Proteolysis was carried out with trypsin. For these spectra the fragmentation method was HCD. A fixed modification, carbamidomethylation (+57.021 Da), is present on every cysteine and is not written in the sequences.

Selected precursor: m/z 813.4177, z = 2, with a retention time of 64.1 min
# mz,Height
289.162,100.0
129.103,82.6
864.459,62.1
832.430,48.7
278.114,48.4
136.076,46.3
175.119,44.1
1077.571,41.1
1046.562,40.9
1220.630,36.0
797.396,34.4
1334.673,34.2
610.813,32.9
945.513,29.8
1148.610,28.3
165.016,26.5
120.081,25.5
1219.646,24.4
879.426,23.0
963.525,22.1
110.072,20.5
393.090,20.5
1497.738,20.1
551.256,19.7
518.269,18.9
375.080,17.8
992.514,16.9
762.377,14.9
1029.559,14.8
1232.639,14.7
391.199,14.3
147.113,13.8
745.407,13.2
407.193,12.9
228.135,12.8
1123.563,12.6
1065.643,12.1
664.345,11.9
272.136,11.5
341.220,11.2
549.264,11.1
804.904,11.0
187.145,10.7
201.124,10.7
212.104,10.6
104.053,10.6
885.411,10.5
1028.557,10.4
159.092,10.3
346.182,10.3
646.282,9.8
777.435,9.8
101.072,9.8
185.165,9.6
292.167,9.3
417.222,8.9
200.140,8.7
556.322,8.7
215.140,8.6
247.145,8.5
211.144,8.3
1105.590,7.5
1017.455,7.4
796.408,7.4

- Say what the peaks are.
  175.119 (y1 +R); 289.162 (y2 +N); 551.256 (y4 +FD); 664.345 (y5 +I); 864.459 (y7 +SL); 963.525 (y8 +V); 1077.571 (y9 +N); 1148.610 (y10 +A); 1219.646 (y11 +A); 1334.673 (y12 +D); 1497.738 (y13 +Y); 292.167 (b2 +KY); 407.193 (b3 +D); 549.264 (b5 +AA); 762.377 (b7 +NV); 272.136 (y2-NH3); 945.513 (y8-H2O); 646.282 (b6-NH3); 804.904 (precursor-NH3++); 201.124 (SL internal); 120.081 (immonium F); 136.076 (immonium Y)

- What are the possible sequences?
  KYDAANVSLIFDNR (0.99)

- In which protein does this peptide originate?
  KICSTOR subunit 2 (KICS2, Q96MD2), residues 307 to 320.

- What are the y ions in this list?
  y1, y2, y4, y5, y7, y8, y9, y10, y11, y12 and y13.

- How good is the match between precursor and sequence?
  The theoretical m/z is 813.4177, which gives an error of 0.0 ppm.